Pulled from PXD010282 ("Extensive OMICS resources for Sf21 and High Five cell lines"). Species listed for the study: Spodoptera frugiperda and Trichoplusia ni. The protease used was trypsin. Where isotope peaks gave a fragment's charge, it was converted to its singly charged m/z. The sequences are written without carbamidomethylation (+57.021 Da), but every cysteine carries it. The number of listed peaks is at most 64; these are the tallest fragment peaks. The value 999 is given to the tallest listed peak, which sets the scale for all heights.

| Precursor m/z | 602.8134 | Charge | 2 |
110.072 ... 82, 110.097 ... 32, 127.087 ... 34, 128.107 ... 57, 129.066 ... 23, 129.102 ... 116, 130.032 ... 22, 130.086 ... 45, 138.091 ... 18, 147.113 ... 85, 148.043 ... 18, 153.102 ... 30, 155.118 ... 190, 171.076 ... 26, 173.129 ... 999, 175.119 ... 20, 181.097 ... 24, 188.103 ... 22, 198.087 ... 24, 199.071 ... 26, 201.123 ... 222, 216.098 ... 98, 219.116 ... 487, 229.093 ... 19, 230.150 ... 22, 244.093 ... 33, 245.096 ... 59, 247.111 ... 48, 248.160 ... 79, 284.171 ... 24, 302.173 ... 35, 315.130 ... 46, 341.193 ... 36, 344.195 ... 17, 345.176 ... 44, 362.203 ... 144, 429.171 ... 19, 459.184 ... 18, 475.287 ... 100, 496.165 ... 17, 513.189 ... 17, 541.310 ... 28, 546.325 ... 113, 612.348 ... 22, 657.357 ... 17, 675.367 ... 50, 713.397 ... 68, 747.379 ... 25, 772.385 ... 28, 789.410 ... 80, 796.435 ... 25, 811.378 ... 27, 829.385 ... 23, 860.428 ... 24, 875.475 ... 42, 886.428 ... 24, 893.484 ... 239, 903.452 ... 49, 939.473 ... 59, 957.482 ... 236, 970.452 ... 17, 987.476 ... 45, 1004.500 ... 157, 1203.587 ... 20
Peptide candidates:
  TVTNNEALNTK | near certain
Modifications: none
Intensity explained: 56%
Bonds covered: 9 of 10
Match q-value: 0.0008
Peak identities: 173.129 = a2, 201.123 = b2, 1004.500 = y9, 362.203 = y3, 129.102 = y1-H2O, 546.325 = y5, 475.287 = y4, 216.098 = internal-TN, 147.113 = y1, 789.410 = y7, 248.160 = y2, 675.367 = y6, 903.452 = y8, 315.130 = internal-NEA, 987.476 = y9-NH3, 130.086 = y1-NH3, 345.176 = y3-NH3, 302.173 = b3, 244.093 = internal-NE, 772.385 = y7-NH3, 198.087 = internal-TN-H2O, 886.428 = y8-NH3, 188.103 = internal-TN-CO, 230.150 = y2-H2O, 229.093 = internal-NN, 429.171 = internal-NNEA, 459.184 = internal-TNNE, 657.357 = y6-H2O, 344.195 = y3-H2O